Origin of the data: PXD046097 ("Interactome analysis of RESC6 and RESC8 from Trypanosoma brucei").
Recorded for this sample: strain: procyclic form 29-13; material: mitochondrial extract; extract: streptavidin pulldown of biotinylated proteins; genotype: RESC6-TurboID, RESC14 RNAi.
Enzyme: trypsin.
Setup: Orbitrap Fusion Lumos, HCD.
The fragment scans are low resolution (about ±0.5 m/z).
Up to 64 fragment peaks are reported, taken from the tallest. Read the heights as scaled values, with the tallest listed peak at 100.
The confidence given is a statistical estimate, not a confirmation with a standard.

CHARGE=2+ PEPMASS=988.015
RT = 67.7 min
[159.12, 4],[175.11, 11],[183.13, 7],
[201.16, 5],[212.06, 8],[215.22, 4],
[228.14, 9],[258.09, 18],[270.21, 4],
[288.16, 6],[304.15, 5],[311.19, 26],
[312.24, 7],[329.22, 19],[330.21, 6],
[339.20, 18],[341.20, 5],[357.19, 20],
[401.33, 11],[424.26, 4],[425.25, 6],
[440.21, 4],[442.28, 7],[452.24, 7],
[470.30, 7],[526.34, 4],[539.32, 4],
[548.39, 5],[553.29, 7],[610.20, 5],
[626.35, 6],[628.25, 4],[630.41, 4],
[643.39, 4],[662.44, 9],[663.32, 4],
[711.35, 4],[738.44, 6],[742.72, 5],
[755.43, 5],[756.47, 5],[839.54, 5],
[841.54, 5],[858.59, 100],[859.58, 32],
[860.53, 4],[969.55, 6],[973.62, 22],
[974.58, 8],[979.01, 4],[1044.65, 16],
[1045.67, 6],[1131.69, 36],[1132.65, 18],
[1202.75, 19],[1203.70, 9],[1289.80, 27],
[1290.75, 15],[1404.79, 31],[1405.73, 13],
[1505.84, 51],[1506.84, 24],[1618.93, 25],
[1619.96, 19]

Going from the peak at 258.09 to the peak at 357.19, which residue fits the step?
For a gap of 99.10, the match is valine (V), with residue mass 99.07.

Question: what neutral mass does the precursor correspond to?
1974.015 Da, which is the difference m/z − 1.00728 multiplied by 2.

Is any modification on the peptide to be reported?
The answer is no.

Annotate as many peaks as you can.
y1 +R 175.11 | y2 +L 288.16 | y3 +I 401.33 | y4 +F 548.39 | y5 +N 662.44 | y7 +PV 858.59 | y8 +D 973.62 | y9 +A 1044.65 | y10 +S 1131.69 | y11 +A 1202.75 | y12 +S 1289.80 | y13 +D 1404.79 | y14 +T 1505.84 | y15 +L 1618.93 | b2 +EA 201.16 | b3 +G 258.09 | b4 +V 357.19 | b5 +L 470.30 | y2-H2O 270.21 | y7-NH3 841.54 | b2-H2O 183.13 | b4-H2O 339.20 | b5-H2O 452.24 | b6-H2O 553.29 | b8-H2O 755.43 | a4 329.22 | a5 442.28 | prec-H2O(2+) 979.01 | y5 iso1 663.32 | y7 iso1 859.58 | y9 iso1 1045.67 | y10 iso1 1132.65 | y11 iso1 1203.70 | y12 iso1 1290.75 | y13 iso1 1405.73 | y14 iso1 1506.84 | y15 iso1 1619.96

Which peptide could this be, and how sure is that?
EAGVLTDSASADPVNFILR, 99%

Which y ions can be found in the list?
y1, y2, y3, y4, y5, y7, y8, y9, y10, y11, y12, y13, y14 and y15.

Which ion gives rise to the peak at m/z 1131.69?
That peak, m/z 1131.69, is y10: the last 10 residues (SADPVNFILR), charge 1+.